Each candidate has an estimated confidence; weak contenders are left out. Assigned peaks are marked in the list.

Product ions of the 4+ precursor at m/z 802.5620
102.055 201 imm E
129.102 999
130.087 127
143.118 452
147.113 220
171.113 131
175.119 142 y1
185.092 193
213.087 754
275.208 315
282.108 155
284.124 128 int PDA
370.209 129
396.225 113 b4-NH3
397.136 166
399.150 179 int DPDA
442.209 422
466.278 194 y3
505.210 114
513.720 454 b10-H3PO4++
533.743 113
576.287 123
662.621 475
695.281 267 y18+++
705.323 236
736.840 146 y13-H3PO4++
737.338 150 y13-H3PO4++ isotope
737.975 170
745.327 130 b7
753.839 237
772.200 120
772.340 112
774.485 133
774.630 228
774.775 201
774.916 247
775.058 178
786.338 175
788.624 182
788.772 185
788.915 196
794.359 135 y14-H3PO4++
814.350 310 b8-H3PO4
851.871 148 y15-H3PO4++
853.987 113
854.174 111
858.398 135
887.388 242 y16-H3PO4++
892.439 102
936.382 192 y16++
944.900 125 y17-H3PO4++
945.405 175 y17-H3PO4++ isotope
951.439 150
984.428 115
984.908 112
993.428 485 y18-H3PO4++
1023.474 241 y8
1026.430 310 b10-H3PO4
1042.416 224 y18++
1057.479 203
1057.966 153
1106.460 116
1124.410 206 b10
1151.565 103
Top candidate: KGLNGC[Carbamidomethyl]DS[Phospho]PDPDADDSVGHS[Phospho]PESEDKYR (tentative); or KGLNGC[Carbamidomethyl]DS[Phospho]PDPDADDS[Phospho]VGHSPESEDKYR (doubtful)
Species: Homo sapiens
Neutral mass: 3206.219 Da

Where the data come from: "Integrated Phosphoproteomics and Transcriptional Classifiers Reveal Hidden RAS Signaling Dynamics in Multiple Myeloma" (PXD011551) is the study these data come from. Sample organism: Homo sapiens. enzyme=trypsin. Setup: Q Exactive Plus, HCD.